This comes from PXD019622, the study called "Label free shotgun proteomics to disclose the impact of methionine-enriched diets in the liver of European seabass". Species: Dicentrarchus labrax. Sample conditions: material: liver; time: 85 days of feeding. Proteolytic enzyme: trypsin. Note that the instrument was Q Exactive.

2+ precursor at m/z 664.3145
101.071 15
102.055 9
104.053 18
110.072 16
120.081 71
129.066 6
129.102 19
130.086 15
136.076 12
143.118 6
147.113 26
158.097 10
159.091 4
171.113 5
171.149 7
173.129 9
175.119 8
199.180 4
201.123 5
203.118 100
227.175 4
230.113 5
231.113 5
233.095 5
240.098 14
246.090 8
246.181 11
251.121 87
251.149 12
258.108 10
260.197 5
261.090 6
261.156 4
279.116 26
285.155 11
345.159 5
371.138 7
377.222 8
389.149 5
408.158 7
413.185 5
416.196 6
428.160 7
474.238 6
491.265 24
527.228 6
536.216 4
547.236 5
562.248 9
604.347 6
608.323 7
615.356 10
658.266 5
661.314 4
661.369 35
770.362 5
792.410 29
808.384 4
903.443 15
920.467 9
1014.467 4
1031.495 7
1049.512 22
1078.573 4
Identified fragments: 101.071 is immonium Q; 102.055 is immonium E; 104.053 is immonium M; 120.081 is immonium F; 129.102 is y1-18; 130.086 is y1-17; 143.118 is GI-28 internal; 147.113 is y1; 171.113 is GI internal; 230.113 is EQ-28 internal; 233.095 is ME-28 internal; 240.098 is EQ-18 internal; 246.090 is NM internal; 246.181 is y2; 251.121 is a2; 258.108 is EQ internal; 261.090 is ME internal; 279.116 is b2; 285.155 is GIN internal; 345.159 is NMV internal; 371.138 is MEQ-18 internal; 377.222 is y3; 389.149 is MEQ internal; 408.158 is b3; 416.196 is MGIN internal; 474.238 is y4-17; 491.265 is y4; 536.216 is b4; 604.347 is y5; 661.369 is y6; 792.410 is y7; 903.443 is y8-17; 920.467 is y8; 1031.495 is y9-18; 1049.512 is y9
Top candidate: FMEQMGINMVK - firm
Modifications: none
Mass error: +0.8 ppm
Matched intensity: 66%
Protein: Cellular retinoic acid-binding protein 1 (IGFBP, W8FWJ4)
Position in protein: 18-28
Protein's organism: Dicentrarchus labrax
Observed mass: 1326.614 Da
Stretches of unproven order: F1-M2